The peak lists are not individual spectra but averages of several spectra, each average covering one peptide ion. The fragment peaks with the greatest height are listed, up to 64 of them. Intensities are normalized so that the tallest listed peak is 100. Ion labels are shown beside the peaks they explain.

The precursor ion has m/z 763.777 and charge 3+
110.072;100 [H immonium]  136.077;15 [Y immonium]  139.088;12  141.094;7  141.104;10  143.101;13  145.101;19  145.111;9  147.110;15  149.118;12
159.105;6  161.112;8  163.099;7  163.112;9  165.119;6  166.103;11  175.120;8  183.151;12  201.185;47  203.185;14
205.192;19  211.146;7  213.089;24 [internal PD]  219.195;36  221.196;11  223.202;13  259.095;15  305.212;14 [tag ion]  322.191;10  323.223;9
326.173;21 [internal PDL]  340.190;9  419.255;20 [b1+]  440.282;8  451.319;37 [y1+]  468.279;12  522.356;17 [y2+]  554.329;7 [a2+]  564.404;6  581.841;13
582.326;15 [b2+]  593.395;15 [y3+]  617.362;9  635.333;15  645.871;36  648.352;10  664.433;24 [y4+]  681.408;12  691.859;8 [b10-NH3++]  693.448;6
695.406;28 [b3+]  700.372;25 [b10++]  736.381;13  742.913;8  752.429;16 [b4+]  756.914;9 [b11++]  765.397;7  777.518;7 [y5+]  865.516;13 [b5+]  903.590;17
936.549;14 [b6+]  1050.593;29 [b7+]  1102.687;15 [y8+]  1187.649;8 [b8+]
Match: (+304.21)-NYLGLANHPDLIAAAK(+304.21)
Probability: 99%
Other possibilities: none found
Molecular formula: C90[13C]14H169N27[15N]2O28
Monoisotopic mass: 2288.3102 Da
Bonds covered: 14 of 15
From protein: 2-amino-3-ketobutyrate coenzyme A ligase (kbl, P0AB77)
Protein positions: 51-66

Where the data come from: Organism of origin: Escherichia coli. Fragmentation method: HCD.